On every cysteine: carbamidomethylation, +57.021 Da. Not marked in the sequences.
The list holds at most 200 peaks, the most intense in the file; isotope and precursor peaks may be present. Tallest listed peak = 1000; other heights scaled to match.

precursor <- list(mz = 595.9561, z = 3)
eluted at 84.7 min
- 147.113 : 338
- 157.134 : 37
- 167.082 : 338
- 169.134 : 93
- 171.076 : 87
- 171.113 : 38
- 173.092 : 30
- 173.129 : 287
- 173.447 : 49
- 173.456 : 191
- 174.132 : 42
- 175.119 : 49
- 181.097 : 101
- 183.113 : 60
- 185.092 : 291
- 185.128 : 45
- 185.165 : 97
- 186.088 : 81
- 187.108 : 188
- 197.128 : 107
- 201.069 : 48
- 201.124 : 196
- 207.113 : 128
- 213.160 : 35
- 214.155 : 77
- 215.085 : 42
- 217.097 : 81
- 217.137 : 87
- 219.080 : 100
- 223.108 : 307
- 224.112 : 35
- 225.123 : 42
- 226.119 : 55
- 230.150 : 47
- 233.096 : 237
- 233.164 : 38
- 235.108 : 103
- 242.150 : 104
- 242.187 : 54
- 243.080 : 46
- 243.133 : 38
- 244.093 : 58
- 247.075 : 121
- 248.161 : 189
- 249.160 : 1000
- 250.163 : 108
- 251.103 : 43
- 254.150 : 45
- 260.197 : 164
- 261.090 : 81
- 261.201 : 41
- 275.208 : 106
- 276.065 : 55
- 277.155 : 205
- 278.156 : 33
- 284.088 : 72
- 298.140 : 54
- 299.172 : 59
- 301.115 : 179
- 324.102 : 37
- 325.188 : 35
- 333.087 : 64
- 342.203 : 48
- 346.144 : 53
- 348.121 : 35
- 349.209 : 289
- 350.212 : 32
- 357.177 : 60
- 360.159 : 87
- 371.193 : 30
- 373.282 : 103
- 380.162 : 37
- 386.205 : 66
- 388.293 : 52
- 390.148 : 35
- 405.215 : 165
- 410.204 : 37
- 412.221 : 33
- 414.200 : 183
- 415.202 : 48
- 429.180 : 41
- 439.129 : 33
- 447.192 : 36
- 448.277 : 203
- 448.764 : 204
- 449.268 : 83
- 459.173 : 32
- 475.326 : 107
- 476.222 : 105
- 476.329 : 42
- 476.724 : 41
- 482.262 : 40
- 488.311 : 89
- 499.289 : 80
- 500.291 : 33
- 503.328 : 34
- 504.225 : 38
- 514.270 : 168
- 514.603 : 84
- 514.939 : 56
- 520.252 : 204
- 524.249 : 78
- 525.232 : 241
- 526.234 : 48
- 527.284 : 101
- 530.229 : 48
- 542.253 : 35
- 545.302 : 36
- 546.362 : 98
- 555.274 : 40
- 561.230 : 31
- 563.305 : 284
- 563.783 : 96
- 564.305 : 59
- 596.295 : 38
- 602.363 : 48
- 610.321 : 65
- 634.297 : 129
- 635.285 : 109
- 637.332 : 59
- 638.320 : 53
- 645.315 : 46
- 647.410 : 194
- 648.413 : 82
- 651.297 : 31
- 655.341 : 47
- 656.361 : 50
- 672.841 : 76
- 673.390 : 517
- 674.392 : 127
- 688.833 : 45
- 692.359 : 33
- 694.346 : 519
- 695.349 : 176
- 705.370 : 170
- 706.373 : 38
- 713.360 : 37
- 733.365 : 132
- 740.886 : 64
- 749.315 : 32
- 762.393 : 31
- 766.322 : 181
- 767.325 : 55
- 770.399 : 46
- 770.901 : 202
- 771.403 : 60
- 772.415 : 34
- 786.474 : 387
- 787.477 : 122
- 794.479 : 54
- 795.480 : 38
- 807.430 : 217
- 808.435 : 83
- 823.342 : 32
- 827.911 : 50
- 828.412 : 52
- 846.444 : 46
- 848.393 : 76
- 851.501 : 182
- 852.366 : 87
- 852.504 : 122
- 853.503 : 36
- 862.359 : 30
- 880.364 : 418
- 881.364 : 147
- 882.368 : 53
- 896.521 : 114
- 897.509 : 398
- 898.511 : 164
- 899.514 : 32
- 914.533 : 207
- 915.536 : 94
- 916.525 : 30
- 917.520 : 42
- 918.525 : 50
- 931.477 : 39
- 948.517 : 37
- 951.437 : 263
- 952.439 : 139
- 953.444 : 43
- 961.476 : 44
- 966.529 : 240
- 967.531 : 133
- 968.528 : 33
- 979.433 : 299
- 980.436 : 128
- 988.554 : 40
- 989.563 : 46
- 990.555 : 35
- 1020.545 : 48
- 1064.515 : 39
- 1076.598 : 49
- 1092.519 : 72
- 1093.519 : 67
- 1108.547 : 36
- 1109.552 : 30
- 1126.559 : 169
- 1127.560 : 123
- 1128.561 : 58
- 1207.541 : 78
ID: MDTRFN[Deamidated]GGVIMDVTTK, high
Molecular formula: C75H124N20O26S2; Share of listed intensity explained: 26%; Bond coverage: 15 of 15; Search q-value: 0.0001; Observed mass: 1784.846 Da
Marked peaks:
147.113 → y1 +K
248.161 → y2 +T
349.209 → y3 +T
448.277 → y4 +V
563.305 → y5 +D
694.346 → y6 +M
807.430 → y7 +I
482.262 → y9^2 +GV
1020.545 → y10 +G
770.399 → y14^2
827.911 → y15^2 +D
247.075 → b2 +MD
348.121 → b3 +T
504.225 → b4 +R
651.297 → b5 +F
766.322 → b6 +N[Deamidated]
823.342 → b7 +G
880.364 → b8 +G
979.433 → b9 +V
1092.519 → b10 +I
230.150 → y2-H2O
862.359 → b8-H2O
219.080 → a2
852.366 → a8
951.437 → a9
1064.515 → a10
346.144 → internal MDV
360.159 → internal IMD
447.192 → internal MDVT
520.252 → internal DTRF
350.212 → y3 isotope
564.305 → y5 isotope
695.349 → y6 isotope
767.325 → b6 isotope
808.435 → y7 isotope
828.412 → y15^2 isotope
881.364 → b8 isotope
882.368 → b8 2nd isotope
952.439 → a9 isotope
953.444 → a9 2nd isotope
980.436 → b9 isotope
1093.519 → b10 isotope

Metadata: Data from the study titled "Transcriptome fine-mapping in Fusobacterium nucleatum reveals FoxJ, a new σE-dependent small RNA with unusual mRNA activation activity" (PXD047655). The origin of the sample is Fusobacterium nucleatum subsp. nucleatum ATCC 23726. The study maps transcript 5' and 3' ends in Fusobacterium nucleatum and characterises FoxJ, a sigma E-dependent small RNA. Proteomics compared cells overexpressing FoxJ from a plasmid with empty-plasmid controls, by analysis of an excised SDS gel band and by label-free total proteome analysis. Sample conditions: strain: ATCC 23726; material: cells; genome: NZ_CP028109.1. Digestion of the proteins employed trypsin. Instrument used: Orbitrap Fusion. Fragmentation used: HCD.